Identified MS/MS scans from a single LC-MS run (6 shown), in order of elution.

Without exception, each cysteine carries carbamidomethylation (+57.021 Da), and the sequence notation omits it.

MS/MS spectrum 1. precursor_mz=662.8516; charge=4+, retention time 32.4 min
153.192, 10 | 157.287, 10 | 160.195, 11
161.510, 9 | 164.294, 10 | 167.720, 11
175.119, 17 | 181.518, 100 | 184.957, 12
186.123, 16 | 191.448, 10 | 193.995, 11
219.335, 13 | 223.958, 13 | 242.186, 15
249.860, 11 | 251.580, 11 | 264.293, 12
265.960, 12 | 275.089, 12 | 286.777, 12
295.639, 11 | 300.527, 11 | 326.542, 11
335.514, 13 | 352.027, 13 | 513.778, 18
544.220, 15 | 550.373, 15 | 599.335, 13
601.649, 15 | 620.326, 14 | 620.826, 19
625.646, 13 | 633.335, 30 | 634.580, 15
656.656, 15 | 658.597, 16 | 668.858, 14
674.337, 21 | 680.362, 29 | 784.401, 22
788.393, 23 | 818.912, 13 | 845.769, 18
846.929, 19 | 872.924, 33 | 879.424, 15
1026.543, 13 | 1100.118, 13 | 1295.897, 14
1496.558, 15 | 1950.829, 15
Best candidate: IGKLSKEEAGEFYAVHAGKPFVDR [probable, 90%]
Monoisotopic mass: 2647.3758 Da
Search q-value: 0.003
Peak annotations:
633.335,y5
680.362,y12^2
846.929,y15^2
513.778,y9^2
845.769,y23^3
175.119,y1
658.597,precursor-17^4
634.580,y23^4
620.326,y22^4
1026.543,y9

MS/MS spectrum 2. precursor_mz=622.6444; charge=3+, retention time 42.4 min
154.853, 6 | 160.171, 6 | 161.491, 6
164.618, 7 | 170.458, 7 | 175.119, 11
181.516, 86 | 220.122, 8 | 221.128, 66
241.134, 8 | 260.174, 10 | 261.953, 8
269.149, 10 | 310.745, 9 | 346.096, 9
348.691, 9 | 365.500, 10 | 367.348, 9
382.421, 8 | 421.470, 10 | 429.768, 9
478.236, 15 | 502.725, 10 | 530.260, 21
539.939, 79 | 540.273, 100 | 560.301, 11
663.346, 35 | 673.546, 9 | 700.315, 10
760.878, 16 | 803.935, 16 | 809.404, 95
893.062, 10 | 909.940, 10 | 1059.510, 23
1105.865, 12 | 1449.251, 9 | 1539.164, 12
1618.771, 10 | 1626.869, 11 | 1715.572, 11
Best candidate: TFPGVAPHPPSDPYLDR [probable, 90%]
Monoisotopic mass: 1864.9108 Da
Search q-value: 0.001
Peak annotations:
540.273,y15^3 iso1
809.404,y15^2
539.939,y15^3
221.128,a2
663.346,y5
1059.510,y9
530.260,y9^2
760.878,y14^2
175.119,y1

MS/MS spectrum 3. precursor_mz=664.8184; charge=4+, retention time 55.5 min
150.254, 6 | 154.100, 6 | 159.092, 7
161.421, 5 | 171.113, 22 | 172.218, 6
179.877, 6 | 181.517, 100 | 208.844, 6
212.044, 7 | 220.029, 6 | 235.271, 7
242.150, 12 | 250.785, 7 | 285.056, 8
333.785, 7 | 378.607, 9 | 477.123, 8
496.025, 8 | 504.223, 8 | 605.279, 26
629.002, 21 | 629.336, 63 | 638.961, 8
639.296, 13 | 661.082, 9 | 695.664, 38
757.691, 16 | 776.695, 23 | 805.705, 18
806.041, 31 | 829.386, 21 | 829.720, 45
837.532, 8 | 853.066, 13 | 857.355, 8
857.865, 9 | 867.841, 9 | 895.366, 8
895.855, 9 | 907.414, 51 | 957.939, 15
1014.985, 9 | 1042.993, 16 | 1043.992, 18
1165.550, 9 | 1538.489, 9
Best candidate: VAASGWGLTPLHLCCMRPCQWR [probable, 90%]
Monoisotopic mass: 2655.2443 Da
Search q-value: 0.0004
Peak annotations:
907.414,y13^2
829.720,y20^3 iso1
695.664,y16^3
806.041,y19^3 iso1
605.279,y13^3
776.695,y18^3
171.113,b2
829.386,y20^3
805.705,y19^3
1042.993,y16^2
757.691,y17^3
957.939,y14^2
639.296,y14^3 iso1
853.066,y21^3
242.150,b3
638.961,y14^3
159.092,imm(W)

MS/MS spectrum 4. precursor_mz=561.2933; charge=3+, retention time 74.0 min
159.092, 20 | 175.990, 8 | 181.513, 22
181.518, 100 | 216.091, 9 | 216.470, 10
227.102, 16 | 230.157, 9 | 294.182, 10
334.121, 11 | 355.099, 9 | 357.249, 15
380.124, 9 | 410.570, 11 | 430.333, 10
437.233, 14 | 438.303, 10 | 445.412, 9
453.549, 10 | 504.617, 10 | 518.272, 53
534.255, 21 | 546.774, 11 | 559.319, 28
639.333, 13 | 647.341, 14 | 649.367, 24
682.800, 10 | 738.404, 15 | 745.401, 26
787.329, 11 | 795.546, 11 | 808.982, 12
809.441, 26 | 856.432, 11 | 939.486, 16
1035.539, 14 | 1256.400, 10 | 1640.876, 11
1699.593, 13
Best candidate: FDTGLIPEAVSLYEK [probable, 90%]
Monoisotopic mass: 1680.8611 Da
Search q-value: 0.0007
Peak annotations:
518.272,y9^2
809.441,y7
534.255,b5
738.404,y6
1035.539,y9
647.341,b6
639.333,y5

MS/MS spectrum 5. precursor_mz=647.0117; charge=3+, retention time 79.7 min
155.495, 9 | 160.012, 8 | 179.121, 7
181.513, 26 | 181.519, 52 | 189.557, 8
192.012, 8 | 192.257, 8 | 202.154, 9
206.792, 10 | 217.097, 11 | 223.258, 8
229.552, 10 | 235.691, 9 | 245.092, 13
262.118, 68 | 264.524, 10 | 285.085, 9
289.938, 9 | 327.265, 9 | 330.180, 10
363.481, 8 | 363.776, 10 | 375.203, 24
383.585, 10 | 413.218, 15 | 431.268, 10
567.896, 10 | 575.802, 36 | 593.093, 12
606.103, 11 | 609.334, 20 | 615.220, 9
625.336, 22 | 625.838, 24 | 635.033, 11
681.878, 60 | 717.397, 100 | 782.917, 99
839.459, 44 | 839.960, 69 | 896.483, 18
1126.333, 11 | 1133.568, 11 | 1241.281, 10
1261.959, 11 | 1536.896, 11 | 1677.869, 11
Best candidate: FNLMALVGNRVDIFSSR [confident, 99%]
Monoisotopic mass: 1938.0146 Da
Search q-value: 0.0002
Peak annotations:
717.397,y13^2
782.917,y14^2
262.118,b2
681.878,y12^2
575.802,y10^2
625.838,y11^2 iso1
375.203,b3
625.336,y11^2
609.334,y5
896.483,y16^2
245.092,b2-17
1133.568,y10-17
1677.869,b15

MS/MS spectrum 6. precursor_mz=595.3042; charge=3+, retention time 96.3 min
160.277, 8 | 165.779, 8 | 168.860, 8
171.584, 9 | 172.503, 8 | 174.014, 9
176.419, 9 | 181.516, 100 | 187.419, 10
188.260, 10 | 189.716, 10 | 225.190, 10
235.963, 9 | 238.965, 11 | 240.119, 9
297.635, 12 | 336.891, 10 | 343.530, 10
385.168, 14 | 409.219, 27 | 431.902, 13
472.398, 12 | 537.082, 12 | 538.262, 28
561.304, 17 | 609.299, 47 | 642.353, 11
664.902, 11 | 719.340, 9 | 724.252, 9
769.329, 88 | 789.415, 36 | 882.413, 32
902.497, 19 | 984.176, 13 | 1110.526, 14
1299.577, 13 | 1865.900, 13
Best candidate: LSAAAFLDLLCAEFSR [confident, 99%]
Monoisotopic mass: 1782.8975 Da
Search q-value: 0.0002
Peak annotations:
769.329,y6
609.299,y5
789.415,b8
882.413,y7
538.262,y4
409.219,y3
902.497,b9
561.304,b6
385.168,y6^2
1110.526,y9

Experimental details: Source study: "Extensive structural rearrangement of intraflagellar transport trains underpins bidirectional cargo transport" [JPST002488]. Derived from Chlamydomonas reinhardtii. Sample details: strain: CC-4422 (dhc1b-3, mt+); genotype: dhc1b-3 temperature-sensitive dynein-2 heavy chain mutant; material: cilia; treatment: 34 °C for 10 hours, in situ DSSO cross-linking; medium: Tris-acetate-phosphate (TAP); extract: DSSO cross-linked peptides, size exclusion chromatography fraction; fraction: SEC C4. The peptides come from proteins digested with trypsin. Acquisition was done on Orbitrap Eclipse.